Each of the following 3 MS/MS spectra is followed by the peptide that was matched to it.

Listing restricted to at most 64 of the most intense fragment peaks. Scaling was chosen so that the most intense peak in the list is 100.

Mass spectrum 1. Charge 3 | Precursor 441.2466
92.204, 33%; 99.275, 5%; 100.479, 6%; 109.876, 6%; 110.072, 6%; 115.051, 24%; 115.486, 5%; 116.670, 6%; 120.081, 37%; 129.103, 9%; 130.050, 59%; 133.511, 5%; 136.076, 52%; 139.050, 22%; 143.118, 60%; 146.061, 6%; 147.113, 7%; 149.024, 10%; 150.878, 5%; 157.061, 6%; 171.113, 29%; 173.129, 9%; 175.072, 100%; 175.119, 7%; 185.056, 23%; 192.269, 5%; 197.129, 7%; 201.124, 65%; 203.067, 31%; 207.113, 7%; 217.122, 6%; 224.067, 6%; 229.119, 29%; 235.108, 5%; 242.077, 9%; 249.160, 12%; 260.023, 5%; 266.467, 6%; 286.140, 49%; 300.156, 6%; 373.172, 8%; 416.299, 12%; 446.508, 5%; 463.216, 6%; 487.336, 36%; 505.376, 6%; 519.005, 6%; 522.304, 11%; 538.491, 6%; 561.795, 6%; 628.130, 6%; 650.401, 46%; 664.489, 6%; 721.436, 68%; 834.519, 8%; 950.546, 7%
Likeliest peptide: DSGLDIAYALRK (99%)
Formula: C58H96N16O19
Monoisotopic mass: 1320.7038 Da
Precursor mass error: +10.7 ppm
Peak identities:
129.103	y1-H2O
136.076	Y immonium
147.113	y1
175.072	a2
185.056	b2-H2O
203.067	b2
242.077	b3-H2O
286.140	internal-GLD
300.156	internal-DIA
373.172	b4
416.299	y3
463.216	internal-DIAY
487.336	y4
650.401	y5
721.436	y6
834.519	y7

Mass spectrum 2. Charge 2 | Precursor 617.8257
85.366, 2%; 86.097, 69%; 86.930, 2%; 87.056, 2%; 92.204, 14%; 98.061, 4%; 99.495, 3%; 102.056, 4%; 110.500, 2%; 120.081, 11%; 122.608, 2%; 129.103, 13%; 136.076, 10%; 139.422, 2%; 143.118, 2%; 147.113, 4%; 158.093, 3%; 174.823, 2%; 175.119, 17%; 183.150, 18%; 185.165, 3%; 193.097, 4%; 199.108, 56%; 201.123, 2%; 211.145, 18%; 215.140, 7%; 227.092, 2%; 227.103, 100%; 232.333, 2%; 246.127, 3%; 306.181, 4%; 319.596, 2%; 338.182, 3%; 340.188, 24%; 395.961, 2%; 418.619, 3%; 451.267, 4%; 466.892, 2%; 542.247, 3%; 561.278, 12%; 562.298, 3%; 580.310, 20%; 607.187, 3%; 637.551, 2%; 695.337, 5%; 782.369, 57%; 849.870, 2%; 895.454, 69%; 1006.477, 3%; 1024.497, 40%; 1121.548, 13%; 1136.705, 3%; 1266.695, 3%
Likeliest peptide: IPEISDELYR (99%)
Formula: C55H87N13O19
Monoisotopic mass: 1233.6241 Da
Precursor mass error: +10.3 ppm
Peak identities:
86.097	L/I immonium
102.056	E immonium
136.076	Y immonium
158.093	y1-NH3
175.119	y1
183.150	a2
199.108	internal-PE-CO
201.123	internal-IS
211.145	b2
227.103	internal-PE
338.182	y2
340.188	b3
451.267	y3
542.247	internal-PEISD
561.278	y9^2
562.298	y4-H2O
580.310	y4
695.337	y5
782.369	y6
895.454	y7
1006.477	y8-H2O
1024.497	y8
1121.548	y9

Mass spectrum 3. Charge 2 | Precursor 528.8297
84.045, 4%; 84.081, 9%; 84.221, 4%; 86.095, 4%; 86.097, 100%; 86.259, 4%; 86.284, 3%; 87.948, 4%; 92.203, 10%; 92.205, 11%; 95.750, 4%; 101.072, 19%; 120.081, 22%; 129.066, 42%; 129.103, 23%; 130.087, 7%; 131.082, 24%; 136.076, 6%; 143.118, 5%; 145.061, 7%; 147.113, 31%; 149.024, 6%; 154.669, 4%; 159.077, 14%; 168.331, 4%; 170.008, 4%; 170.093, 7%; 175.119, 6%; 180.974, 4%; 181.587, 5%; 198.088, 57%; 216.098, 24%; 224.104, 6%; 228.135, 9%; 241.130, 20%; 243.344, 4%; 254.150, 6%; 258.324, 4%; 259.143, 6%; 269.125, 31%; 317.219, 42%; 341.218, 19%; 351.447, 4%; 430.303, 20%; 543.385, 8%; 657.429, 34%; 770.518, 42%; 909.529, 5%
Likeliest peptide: AGSALNLIGLK (99%)
Formula: C47H85N13O14
Monoisotopic mass: 1055.6339 Da
Precursor mass error: +10.4 ppm
Peak identities:
84.081	K-NH3 immonium
86.097	L/I immonium
101.072	a2
129.066	b2
129.103	y1-H2O
130.087	y1-NH3
131.082	internal-SA-CO
145.061	internal-GS
147.113	y1
159.077	internal-SA
198.088	b3-H2O
216.098	b3
228.135	internal-LN
269.125	b4-H2O
317.219	y3
341.218	internal-LNL
430.303	y4
543.385	y5
657.429	y6
770.518	y7

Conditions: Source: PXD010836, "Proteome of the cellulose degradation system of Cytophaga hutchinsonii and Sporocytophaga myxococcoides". The study's record names Cytophaga hutchinsonii and Sporocytophaga myxococcoides. Two soil Bacteroidetes cellulose degraders, Cytophaga hutchinsonii and Sporocytophaga myxococcoides, were grown on filter paper (crystalline cellulose) or pectin, sampled at early (about 6 days) and late (14 days) growth stages. Late-stage cells were fractionated into extracellular soluble, periplasmic, cytoplasmic, inner membrane and outer membrane fractions. Label-free proteomics was used to identify cellulolytic enzymes and infer their localization. Sample details: strain: DSM11118; extract: inner membrane fraction; medium: McBride minimal medium. Enzymatic digestion was performed using trypsin. For these measurements the instrument was Q Exactive and fragmentation was done by HCD.